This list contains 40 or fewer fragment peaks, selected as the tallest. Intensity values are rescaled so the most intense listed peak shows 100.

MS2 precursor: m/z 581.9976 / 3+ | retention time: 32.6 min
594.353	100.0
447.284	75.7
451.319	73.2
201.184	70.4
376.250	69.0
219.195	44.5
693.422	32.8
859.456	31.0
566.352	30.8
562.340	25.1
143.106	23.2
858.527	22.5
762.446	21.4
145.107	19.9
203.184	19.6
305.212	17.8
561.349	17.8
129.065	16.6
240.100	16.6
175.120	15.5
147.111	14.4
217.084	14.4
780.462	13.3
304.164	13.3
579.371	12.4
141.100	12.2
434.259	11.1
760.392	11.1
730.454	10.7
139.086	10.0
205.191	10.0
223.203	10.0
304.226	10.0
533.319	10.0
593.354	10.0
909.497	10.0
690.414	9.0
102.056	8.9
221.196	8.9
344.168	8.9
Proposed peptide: [iTRAQ8plex]-AAFVSEQQQK[iTRAQ8plex], 0.99
Mods: an iTRAQ 8-plex tag on the N-terminus and an iTRAQ 8-plex tag on K10
Precursor error: -3.8 ppm
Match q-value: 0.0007
Source protein: Integrin alpha-3 (ITGA3, P26006)
Neutral mass: 1742.971 Da
Order not shown by the fragments: none
Interpreted peaks:
mz,ion
102.056,imm(E)
305.212,cleaved tag
376.250,b1
447.284,b2
451.319,y1
562.340,y2-NH3
566.352,a3
579.371,y2
594.353,b3
690.414,y3-NH3
693.422,b4
762.446,b5-H2O
780.462,b5
909.497,b6

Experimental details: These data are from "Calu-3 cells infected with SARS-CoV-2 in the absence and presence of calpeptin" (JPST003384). The biological source of the sample is Homo sapiens. Enzymatic digestion was performed using trypsin. Instrument of acquisition: TripleTOF 5600.